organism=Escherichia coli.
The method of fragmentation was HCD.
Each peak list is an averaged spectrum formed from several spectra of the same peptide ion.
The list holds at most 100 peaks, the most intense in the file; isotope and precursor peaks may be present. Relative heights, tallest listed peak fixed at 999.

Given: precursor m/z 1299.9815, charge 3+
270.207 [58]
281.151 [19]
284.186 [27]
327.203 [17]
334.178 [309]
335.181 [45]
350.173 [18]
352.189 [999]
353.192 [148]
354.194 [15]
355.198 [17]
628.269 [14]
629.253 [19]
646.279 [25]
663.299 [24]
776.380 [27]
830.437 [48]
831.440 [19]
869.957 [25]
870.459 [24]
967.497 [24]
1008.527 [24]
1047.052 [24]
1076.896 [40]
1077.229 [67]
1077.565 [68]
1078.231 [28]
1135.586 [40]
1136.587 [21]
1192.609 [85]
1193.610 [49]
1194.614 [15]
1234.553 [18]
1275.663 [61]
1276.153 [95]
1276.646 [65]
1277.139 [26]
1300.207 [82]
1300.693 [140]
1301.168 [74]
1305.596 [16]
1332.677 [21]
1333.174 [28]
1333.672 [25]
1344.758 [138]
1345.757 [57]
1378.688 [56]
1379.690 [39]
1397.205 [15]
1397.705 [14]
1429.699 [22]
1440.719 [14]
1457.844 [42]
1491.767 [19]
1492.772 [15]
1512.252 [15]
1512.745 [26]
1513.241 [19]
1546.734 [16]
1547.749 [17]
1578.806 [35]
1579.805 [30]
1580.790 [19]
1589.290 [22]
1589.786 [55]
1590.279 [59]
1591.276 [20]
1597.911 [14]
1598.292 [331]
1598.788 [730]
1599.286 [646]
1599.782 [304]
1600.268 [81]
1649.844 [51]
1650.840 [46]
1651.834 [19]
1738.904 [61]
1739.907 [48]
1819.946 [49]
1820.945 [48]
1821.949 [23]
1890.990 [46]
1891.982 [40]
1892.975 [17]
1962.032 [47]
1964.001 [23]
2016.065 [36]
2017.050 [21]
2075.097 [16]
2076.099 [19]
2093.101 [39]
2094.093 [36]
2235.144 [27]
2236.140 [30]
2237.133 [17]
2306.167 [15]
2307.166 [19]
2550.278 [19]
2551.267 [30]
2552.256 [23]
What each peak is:
830.44 y9
967.50 y10 +H
1135.59 y12 +PA
1192.61 y13 +G
1378.69 y14 +W
1491.77 y15 +L
1578.81 y16 +S
1649.84 y17 +A
1819.95 y19 +GI
1890.99 y20 +A
1962.03 y21 +A
2075.10 y22 +I
2235.14 y23 +C(+57.02)
2306.17 y24 +A
2550.28 y26 +PF
1275.66 y26^2
1332.68 y27^2 +N
1512.25 y32^2
1547.75 y33^2 +A
1598.29 y34^2 +T
352.19 b7^2
1589.29 y34-H2O^2
1589.79 y34-NH3^2
831.44 y9 isotope
1136.59 y12 isotope
1193.61 y13 isotope
1194.61 y13 2nd isotope
1276.15 y26^2 isotope
1276.65 y26^2 2nd isotope
1277.14 y26^2 3rd isotope
1333.17 y27^2 isotope
1333.67 y27^2 2nd isotope
1379.69 y14 isotope
1492.77 y15 isotope
1512.75 y32^2 isotope
1513.24 y32^2 2nd isotope
1579.81 y16 isotope
1580.79 y16 2nd isotope
1590.28 y34-NH3^2 isotope
1598.79 y34^2 isotope
1599.29 y34^2 2nd isotope
1599.78 y34^2 3rd isotope
1650.84 y17 isotope
1651.83 y17 2nd isotope
1820.95 y19 isotope
1821.95 y19 2nd isotope
1891.98 y20 isotope
1892.98 y20 2nd isotope
2076.10 y22 isotope
2236.14 y23 isotope
2237.13 y23 2nd isotope
2307.17 y24 isotope
2551.27 y26 isotope
2552.26 y26 2nd isotope
Candidates:
1. ASTSTVRTAGSSGANPFAC(+57.02)IAAGIASLWGPAHGGANEAALK	high
Modified residues: carbamidomethylation on C19
Molecular formula: C167H265N51O55S
Explained intensity: 69%
Backbone bonds with an ion: 19 of 40
Taxon: Escherichia coli
Order not fixed by the main ion series: A1-R7, G10-A14, P16-F17, G23-I24, P30-A31, G33-K41